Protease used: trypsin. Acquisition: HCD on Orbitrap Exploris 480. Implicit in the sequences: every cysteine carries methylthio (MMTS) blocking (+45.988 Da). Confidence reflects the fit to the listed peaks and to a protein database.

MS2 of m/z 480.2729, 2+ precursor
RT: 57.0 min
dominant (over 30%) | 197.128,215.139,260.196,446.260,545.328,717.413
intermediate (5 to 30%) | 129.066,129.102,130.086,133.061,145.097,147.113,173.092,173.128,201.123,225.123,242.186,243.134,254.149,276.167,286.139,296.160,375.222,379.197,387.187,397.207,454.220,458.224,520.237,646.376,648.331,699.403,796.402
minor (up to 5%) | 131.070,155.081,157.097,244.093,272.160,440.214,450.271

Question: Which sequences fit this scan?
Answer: EIATVADLK - 99%

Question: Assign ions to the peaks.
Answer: 129.102 [y1-H2O], 130.086 [y1-NH3], 145.097 [int(AT-CO)], 147.113 [y1], 155.081 [int(AT-H2O)], 173.092 [int(AT)], 173.128 [int(TV-CO)], 201.123 [int(TV)], 215.139 [a2], 225.123 [b2-H2O], 242.186 [y2-H2O], 243.134 [b2], 254.149 [int(ATV-H2O)], 260.196 [y2], 272.160 [int(ATV)], 286.139 [int(VAD)], 296.160 [b3-H2O], 375.222 [y3], 387.187 [int(TVAD)], 397.207 [b4-H2O], 446.260 [y4], 545.328 [y5], 646.376 [y6], 699.403 [y7-H2O], 717.413 [y7]

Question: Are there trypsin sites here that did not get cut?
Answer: No.